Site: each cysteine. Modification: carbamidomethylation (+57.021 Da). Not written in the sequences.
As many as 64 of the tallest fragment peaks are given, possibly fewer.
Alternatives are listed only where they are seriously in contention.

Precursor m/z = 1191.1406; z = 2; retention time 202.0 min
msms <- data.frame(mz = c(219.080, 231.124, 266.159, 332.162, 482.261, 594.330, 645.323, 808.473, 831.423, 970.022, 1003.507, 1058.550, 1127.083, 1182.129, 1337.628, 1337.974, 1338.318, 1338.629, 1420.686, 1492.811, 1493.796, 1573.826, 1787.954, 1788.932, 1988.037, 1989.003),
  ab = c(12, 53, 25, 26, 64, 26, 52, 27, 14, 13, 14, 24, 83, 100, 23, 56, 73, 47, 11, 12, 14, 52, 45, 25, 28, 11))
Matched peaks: b2 (266.159); y4 (482.261); b5 (594.330); y5 (645.323); b7 (808.473); y7 (831.423); y9 (1003.507); y19 2+ (1058.550); y20 2+ (1127.083); precursor-H2O 2+ (1182.129); y14 (1573.826); y16 (1787.954); y18 (1988.037)
Likeliest peptide: KHQSLTLTENLLTASVYSFTK, 90%
Modifications: none
Calculated monoisotopic mass: 2380.2638 Da
Precursor mass error: +1.2 ppm
Backbone bonds with an ion: 9 of 20
Protein's organism: Pseudomonas putida
Precursor neutral mass: 2380.267 Da
Stretches of unproven order: S4-L5, T6-L7, T8-L12, T13-A14, S15-V16, S18-K21

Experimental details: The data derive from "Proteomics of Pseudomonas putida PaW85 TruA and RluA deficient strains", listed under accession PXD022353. Organism of origin: Pseudomonas putida KT2440. enzyme=trypsin. Instrument = LTQ Orbitrap XL.